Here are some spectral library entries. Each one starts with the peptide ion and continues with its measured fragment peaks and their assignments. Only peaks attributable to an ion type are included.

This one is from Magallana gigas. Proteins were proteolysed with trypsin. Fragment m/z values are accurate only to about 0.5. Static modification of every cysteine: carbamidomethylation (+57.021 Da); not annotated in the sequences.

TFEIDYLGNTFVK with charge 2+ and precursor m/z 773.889
378.3: 189 (b3)
606.4: 149 (b5)
608.5: 182 (y5)
665.5: 999 (y6)
751.4: 225 (b6-H2O)
764.8: 993 (precursor-H2O++)
864.5: 289 (b7-H2O)
882.4: 459 (b7)
941.5: 379 (y8)
1039.5: 361 (y9-NH3)
1056.6: 631 (y9)
1169.7: 305 (y10)
1298.7: 293 (y11)
1400.7: 160 (b12)
Conf.: 0.99

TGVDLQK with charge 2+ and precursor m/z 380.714
129.1: 69 (y1-H2O)
147.1: 64 (y1)
159.1: 186 (b2)
258.2: 110 (b3)
371.9: 999 (precursor-H2O++)
388.3: 79 (y3)
503.3: 491 (y4)
504.3: 87 (y4 isotope)
602.4: 575 (y5)
603.3: 111 (y5 isotope)
614.3: 66 (b6)
659.4: 200 (y6)
660.4: 54 (y6 isotope)
Conf.: 0.99

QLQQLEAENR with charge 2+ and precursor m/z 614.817
289.2: 33 (y2)
353.3: 42 (b3-NH3)
370.3: 14 (b3)
418.3: 43 (y3)
481.3: 56 (b4-NH3)
482.2: 24 (b4-NH3 isotope)
489.2: 129 (y4)
490.2: 28 (y4 isotope)
494.3: 28 (y8++)
594.3: 92 (b5-NH3)
595.3: 32 (b5-NH3 isotope)
600.2: 28 (y5-H2O)
606.0: 999 (precursor-H2O++)
723.4: 40 (b6-NH3)
724.4: 17 (b6-NH3 isotope)
731.4: 61 (y6)
732.4: 16 (y6 isotope)
740.4: 14 (b6)
794.4: 22 (b7-NH3)
859.4: 52 (y7)
860.4: 25 (y7 isotope)
923.4: 19 (b8-NH3)
987.4: 35 (y8)
988.5: 21 (y8 isotope)
Conf.: 0.99

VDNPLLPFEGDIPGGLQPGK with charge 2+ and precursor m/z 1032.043
522.2: 27 (b5-NH3)
539.2: 32 (b5)
624.3: 28 (a6)
634.3: 27 (b6-H2O)
635.3: 121 (b6-NH3)
636.4: 47 (b6-NH3 isotope)
652.4: 257 (b6)
653.3: 80 (b6 isotope)
753.4: 290 (y8)
754.5: 100 (y8 isotope)
866.5: 59 (y9)
867.9: 118 (y17++)
925.1: 51 (y18++)
982.6: 28 (y19++)
1167.7: 30 (y12)
1293.6: 40 (b12-NH3)
1310.6: 163 (b12)
1311.6: 98 (b12 isotope)
1411.7: 999 (y14)
1412.7: 711 (y14 isotope)
1524.8: 44 (y15)
1525.8: 35 (y15 isotope)
1634.8: 28 (b16)
1762.9: 94 (b17)
1763.8: 55 (b17 isotope)
Conf.: 0.99

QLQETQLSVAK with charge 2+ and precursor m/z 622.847
353.3: 29 (b3-NH3)
404.4: 49 (y4)
482.3: 22 (b4-NH3)
517.4: 30 (y5)
583.3: 31 (b5-NH3)
584.5: 12 (b5-NH3 isotope)
614.0: 999 (precursor-H2O++)
645.4: 33 (y6)
746.5: 53 (y7)
747.4: 22 (y7 isotope)
824.5: 38 (b7-NH3)
825.6: 15 (b7-NH3 isotope)
875.5: 47 (y8)
876.5: 20 (y8 isotope)
1003.6: 33 (y9)
1004.5: 10 (y9 isotope)
Conf.: 0.99